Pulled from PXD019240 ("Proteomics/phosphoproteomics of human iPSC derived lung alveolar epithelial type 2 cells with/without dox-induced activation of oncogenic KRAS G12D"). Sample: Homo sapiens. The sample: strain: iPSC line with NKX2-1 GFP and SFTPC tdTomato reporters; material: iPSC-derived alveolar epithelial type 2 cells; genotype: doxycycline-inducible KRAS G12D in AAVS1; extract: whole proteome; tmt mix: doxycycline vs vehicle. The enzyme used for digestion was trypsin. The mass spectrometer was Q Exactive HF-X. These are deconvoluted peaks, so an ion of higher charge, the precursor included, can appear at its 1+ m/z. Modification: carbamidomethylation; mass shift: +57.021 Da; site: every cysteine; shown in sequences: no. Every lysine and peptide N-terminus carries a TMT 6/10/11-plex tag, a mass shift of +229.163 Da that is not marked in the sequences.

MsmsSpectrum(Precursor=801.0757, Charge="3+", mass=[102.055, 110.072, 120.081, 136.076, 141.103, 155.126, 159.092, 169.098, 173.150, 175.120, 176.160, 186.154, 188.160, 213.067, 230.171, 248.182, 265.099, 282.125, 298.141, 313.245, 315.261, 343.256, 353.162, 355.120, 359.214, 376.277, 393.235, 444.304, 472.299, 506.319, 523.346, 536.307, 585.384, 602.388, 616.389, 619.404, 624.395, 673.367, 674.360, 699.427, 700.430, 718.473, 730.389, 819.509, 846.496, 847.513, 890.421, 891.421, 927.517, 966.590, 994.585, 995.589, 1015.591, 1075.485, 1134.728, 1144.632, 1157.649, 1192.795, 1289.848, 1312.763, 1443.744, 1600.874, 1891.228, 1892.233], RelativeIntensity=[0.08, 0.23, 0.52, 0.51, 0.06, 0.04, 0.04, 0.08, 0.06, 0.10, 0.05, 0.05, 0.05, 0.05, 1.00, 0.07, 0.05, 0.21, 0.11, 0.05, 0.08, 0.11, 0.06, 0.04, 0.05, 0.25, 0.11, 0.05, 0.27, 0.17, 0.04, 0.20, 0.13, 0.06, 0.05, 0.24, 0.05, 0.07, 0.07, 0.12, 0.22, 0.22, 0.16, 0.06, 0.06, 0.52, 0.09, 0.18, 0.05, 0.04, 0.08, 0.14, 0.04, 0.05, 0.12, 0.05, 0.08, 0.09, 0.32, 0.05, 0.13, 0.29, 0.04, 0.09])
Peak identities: 230.171 intact tag, 120.081 F immonium, 847.513 b_5, 136.076 Y immonium, 376.277 y_1, 619.404 b_3, 110.072 H immonium, 718.473 b_4, 536.307 y_2, 506.319 b_2, 730.389 y_4, 393.235 b_1, 890.421 y_5, 1157.649 b_7, 994.585 b_6, 102.055 E immonium, 673.367 y_3, 355.120 CGH internal, 159.092 W immonium, 966.590 a_6
Peptide: YLLVEFYAPWCGHCK
Est. probability: 99%
Backbone bonds with an ion: 12 of 14
Taxon: Homo sapiens
Observed mass: 2400.205 Da
Stretches of unproven order: A8-W10